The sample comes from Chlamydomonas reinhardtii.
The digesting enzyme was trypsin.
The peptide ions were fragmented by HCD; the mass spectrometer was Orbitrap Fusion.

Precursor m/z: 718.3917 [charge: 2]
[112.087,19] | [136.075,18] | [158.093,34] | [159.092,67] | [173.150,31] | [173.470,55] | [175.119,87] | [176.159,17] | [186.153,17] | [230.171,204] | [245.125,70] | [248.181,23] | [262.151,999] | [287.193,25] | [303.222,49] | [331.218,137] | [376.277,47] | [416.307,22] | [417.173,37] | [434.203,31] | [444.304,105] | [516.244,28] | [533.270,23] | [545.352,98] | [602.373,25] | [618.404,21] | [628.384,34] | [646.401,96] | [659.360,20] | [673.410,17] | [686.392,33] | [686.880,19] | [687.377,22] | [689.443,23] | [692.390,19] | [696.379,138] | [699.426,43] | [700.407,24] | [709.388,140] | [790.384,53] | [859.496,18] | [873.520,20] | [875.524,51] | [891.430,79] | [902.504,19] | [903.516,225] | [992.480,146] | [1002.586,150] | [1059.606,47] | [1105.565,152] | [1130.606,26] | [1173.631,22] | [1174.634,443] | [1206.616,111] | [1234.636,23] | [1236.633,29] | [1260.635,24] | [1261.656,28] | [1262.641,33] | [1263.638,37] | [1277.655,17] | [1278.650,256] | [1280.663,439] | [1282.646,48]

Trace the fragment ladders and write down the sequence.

Precursor m/z 718.3917, charge 2+, neutral mass 1434.769 Da.

The y-ion series, read from the C-terminus, with a start of 19.018 (water plus a proton):
y1 175.119: +156.101 = R
y2 262.151: +87.032 = S
y4 434.203: +172.052 = perhaps D + G (order unknown)
y5 533.270: +99.067 = V
y7 790.384: +257.114 = perhaps A + W, or E + Q (order unknown)
y8 891.430: +101.046 = T
y9 992.480: +101.050 = T
y10 1105.565: +113.085 = L/I
The gap from the last y ion to the whole peptide (MH+) is 330.21, which corresponds to T with the terminal +229.16

Reading from the N-terminal end, the b series starts at a proton (1.007):
b1 331.218: +330.211 = T with the terminal +229.16
b2 444.304: +113.086 = L/I
b3 545.352: +101.048 = T
b4 646.401: +101.049 = T
b6 903.516: +257.115 = perhaps A + W, or E + Q (order unknown)
b7 1002.586: +99.070 = V
b8 1059.606: +57.020 = G
b9 1174.634: +115.028 = D
b10 1261.656: +87.022 = S
Step from the final b ion to the whole peptide (MH+ - H2O): 156.11 = R

Result: [TMT6plex]-TLTT[257.115]VGDSR, incomplete where a mass is shown. Any L could be I.

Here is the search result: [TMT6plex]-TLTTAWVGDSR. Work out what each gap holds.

Gap 257.115 -> AW (257.116)
The peptide's calculated mass is 1434.767 Da.

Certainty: secure
Fragment ions:
| m/z | ion |
|---|---|
| 262.15 | y2 |
| 1174.63 | b9 |
| 903.52 | b6 |
| 230.17 | tag ion |
| 1105.57 | y10 |
| 1002.59 | b7 |
| 992.48 | y9 |
| 709.39 | prec-18(2+) |
| 331.22 | b1 |
| 444.30 | b2 |
| 545.35 | b3 |
| 646.40 | b4 |
| 175.12 | y1 |
| 891.43 | y8 |
| 245.13 | y2-17 |
| 159.09 | Imm-W |
| 790.38 | y7 |
| 875.52 | a6 |
| 303.22 | a1 |
| 1059.61 | b8 |
| 699.43 | b5-18 |
| 417.17 | y4-17 |
| 628.38 | b4-18 |
| 158.09 | y1-17 |
| 434.20 | y4 |
| 1261.66 | b10 |
| 516.24 | y5-17 |
| 533.27 | y5 |
| 416.31 | a2 |
| 618.40 | a4 |
| 112.09 | Imm-R-17 |